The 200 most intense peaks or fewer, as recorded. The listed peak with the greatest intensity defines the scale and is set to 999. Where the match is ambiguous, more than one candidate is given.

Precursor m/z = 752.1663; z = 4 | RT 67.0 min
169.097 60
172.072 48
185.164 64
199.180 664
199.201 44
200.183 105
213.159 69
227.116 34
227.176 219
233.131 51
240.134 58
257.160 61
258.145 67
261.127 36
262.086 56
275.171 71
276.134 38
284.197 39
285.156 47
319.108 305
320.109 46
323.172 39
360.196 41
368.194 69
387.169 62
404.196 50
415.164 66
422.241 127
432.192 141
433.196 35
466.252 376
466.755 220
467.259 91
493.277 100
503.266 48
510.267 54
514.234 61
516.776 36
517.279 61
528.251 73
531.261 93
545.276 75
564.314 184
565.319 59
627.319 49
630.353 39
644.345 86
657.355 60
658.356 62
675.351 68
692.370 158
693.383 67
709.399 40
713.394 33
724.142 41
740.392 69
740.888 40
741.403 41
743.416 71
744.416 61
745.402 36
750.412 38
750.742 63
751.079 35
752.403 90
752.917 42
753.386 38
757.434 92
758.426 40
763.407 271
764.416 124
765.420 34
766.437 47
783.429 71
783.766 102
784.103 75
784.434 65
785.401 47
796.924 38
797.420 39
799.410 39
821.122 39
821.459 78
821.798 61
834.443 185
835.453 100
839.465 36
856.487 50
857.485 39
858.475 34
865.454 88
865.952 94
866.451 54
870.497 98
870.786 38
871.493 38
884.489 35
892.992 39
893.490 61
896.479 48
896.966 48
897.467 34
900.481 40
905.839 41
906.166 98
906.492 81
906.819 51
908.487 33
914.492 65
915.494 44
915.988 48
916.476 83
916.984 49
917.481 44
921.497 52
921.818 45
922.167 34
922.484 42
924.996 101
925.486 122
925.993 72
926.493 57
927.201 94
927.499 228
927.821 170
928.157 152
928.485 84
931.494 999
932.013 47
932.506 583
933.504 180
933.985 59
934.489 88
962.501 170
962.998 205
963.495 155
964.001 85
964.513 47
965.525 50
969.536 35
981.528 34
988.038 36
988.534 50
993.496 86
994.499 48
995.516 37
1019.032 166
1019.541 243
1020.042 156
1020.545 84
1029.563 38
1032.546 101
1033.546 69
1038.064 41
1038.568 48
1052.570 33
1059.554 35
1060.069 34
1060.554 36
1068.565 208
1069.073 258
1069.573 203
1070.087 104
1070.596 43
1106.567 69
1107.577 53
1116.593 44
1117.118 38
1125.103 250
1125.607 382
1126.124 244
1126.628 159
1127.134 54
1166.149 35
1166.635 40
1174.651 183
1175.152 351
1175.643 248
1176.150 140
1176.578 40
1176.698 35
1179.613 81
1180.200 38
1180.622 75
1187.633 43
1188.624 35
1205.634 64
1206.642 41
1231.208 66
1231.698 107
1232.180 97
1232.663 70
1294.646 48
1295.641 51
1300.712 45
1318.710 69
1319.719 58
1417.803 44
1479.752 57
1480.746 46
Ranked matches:
#1 LLGNM[+15.9949]IVIVLGHHLGKDFTPAAQAAFQK 99%
Molecular formula: C138H221N37O36S; Calculated mass: 3004.6321 Da; Precursor mass error: +1.3 ppm; Bonds covered: 23 of 27; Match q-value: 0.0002; Order not shown by the fragments: N4-M5, G15-K16, Q27-K28
Identified fragments: 275.17 y2 | 422.24 y3 | 493.28 y4 | 564.31 y5 | 692.37 y6 | 763.41 y7 | 834.44 y8 | 931.49 y9 | 466.25 y9^2+ | 1032.55 y10 | 516.78 y10^2+ | 1179.61 y11 | 1294.65 y12 | 1479.75 y14 | 740.39 y14^2+ | 796.92 y15^2+ | 865.45 y16^2+ | 933.99 y17^2+ | 962.50 y18^2+ | 1019.03 y19^2+ | 1068.57 y20^2+ | 1125.10 y21^2+ | 750.41 y21^3+ | 1174.65 y22^2+ | 783.43 y22^3+ | 1231.21 y23^2+ | 821.12 y23^3+ | 227.18 b2 | 284.20 b3 | 545.28 b5 | 658.36 b6 | 757.43 b7 | 870.50 b8 | 1038.06 b19^2+ | 257.16 y2-18 | 258.15 y2-17 | 675.35 y6-17 | 925.00 y17-18^2+ | 925.49 y17-17^2+ | 1059.55 y20-18^2+ | 1060.07 y20-17^2+ | 1116.59 y21-17^2+ | 1166.15 y22-17^2+ | 528.25 b5-17 | 630.35 b12-17^2+ | 1029.56 b19-17^2+ | 199.18 a2 | 517.28 a5 | 169.10 int PA | 172.07 int GN | 185.16 int IV-28 | 213.16 int IV | 233.13 int M[+15.9949]I-28 | 240.13 int PAA | 261.13 int M[+15.9949]I | 262.09 int NM[+15.9949] | 276.13 int FQ | 285.16 int LGN | 319.11 int GNM[+15.9949] | 360.20 int M[+15.9949]IV | 368.19 int PAAQ | 432.19 int LGNM[+15.9949] | 510.27 int PAAQAA | 200.18 a2 13C | 320.11 int GNM[+15.9949] 13C | 433.20 int LGNM[+15.9949] 13C | 466.76 y9^2+ 13C | 467.26 y9^2+ 13C2 | 565.32 y5 13C | 740.89 y14^2+ 13C | 750.74 y21^3+ 13C | 751.08 y21^3+ 13C2 | 764.42 y7 13C | 765.42 y7 13C2 | 783.77 y22^3+ 13C | 784.10 y22^3+ 13C2 | 784.43 y22^3+ 13C3 | 797.42 y15^2+ 13C | 821.46 y23^3+ 13C | 821.80 y23^3+ 13C2 | 835.45 y8 13C | 865.95 y16^2+ 13C | 866.45 y16^2+ 13C2 | 871.49 b8 13C | 925.99 y17-17^2+ 13C | 926.49 y17-17^2+ 13C2 | 932.51 y9 13C | 933.50 y9 13C2 | 934.49 y17^2+ 13C | 963.00 y18^2+ 13C | 963.50 y18^2+ 13C2 | 964.00 y18^2+ 13C3 | 1019.54 y19^2+ 13C | 1020.04 y19^2+ 13C2 | 1020.55 y19^2+ 13C3 | 1033.55 y10 13C | 1038.57 b19^2+ 13C | 1069.07 y20^2+ 13C | 1069.57 y20^2+ 13C2 | 1125.61 y21^2+ 13C | 1175.15 y22^2+ 13C | 1180.62 y11 13C | 1295.64 y12 13C | 1480.75 y14 13C

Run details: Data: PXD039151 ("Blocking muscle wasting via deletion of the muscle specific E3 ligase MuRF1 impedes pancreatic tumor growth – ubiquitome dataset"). The sample derives from Mus musculus. Sample conditions: material: tibialis anterior muscle (pooled); extract: diGly (K-ε-GG) ubiquitin remnant peptide enrichment. The protease used was trypsin. Instrument: Orbitrap Fusion Lumos; fragmentation: HCD.